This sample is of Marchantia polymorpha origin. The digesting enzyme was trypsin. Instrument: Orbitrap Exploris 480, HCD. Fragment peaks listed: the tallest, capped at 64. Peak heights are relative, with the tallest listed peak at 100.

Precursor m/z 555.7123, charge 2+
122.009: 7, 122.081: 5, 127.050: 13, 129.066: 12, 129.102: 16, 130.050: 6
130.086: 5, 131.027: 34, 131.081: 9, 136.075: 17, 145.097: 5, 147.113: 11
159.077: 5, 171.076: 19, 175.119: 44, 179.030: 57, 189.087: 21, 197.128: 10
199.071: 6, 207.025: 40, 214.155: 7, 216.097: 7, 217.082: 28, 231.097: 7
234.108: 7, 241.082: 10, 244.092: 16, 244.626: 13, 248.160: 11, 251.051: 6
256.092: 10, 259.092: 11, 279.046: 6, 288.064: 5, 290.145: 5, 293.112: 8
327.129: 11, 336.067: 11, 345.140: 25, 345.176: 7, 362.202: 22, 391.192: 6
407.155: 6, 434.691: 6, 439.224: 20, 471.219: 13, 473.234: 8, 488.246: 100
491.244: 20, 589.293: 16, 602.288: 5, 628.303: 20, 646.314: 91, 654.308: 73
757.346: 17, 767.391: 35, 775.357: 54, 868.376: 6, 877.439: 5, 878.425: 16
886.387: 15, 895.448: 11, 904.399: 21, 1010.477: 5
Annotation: y(1) +R = 175.119, y(2) +D = 290.145, y(3) +T = 391.192, y(4) +P = 488.246, y(5) +T = 589.293, y(6) +G = 646.314, y(7) +E = 775.357, y(8) +E = 904.399, b(2) +GC[Methylthio] = 207.025, b(3) +E = 336.067, y(4)-NH3 = 471.219, y(6)-H2O = 628.303, y(7)-H2O = 757.346, y(8)-H2O = 886.387, a(2) = 179.030, int. GT-CO = 131.081, int. GT = 159.077, int. TD-CO = 189.087, int. TD-H2O = 199.071, int. TD = 217.082, int. EE-CO = 231.097, int. EE-H2O = 241.082, int. C[Methylthio]E-CO = 251.051, int. EE = 259.092, int. C[Methylthio]E = 279.046
Peptide: GC[Methylthio]EEGTPTDR (confident)
Chemical formula: C41H67N13O19S2 | Precursor error: -1.5 ppm | Backbone bonds with an ion: 8 of 9 | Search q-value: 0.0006 | Precursor neutral mass: 1109.410 Da | Order not shown by the fragments: G1-C2